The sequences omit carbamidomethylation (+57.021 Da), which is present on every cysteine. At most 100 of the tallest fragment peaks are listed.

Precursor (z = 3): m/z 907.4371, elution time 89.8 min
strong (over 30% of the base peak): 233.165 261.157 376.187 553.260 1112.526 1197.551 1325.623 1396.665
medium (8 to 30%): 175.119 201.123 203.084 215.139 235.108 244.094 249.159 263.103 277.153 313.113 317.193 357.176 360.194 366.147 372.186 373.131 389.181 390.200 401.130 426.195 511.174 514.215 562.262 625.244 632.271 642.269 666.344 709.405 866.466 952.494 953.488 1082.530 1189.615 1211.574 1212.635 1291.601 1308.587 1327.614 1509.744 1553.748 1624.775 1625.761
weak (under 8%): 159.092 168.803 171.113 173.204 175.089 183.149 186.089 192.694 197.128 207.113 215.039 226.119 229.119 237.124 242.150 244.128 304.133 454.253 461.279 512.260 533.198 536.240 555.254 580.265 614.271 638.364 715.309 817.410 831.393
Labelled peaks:
  175.119 y1
  317.193 y3
  454.253 y4
  638.364 y6
  709.405 y7
  952.494 y9
  1112.526 y10
  1211.574 y11
  1325.623 y12
  1396.665 y13
  1509.744 y14
  1624.775 y15
  203.084 b2
  366.147 b3
  580.265 b5
  1308.587 y12-NH3
  562.262 b5-H2O
  175.089 a2
  357.176 int. GADI
  389.181 int. PGFS
Assignment: MAYLTPGFSGADIANVCNEAALHAAR [very high, 99%]
Modifications: only the fixed ones | Elemental formula: C117H182N34O37S2 | Calculated mass: 2719.2847 Da | Precursor mass error: +1.8 ppm | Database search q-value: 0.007 | Precursor neutral mass: 2719.289 Da | Order not shown by the fragments: M1-A2, L4-T5, P6-A11, N18-E19, A21-L22

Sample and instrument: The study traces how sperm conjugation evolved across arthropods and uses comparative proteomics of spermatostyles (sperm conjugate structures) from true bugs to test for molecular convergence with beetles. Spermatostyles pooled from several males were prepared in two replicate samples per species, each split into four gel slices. Recorded for this sample: organism: Lepyronia quadrangularis; material: spermatostyles (pooled from several males); extract: SDS-PAGE gel slice, in-gel tryptic digest; fraction: gel slice 3. Digest: trypsin. The measurements were made on Orbitrap Fusion Lumos.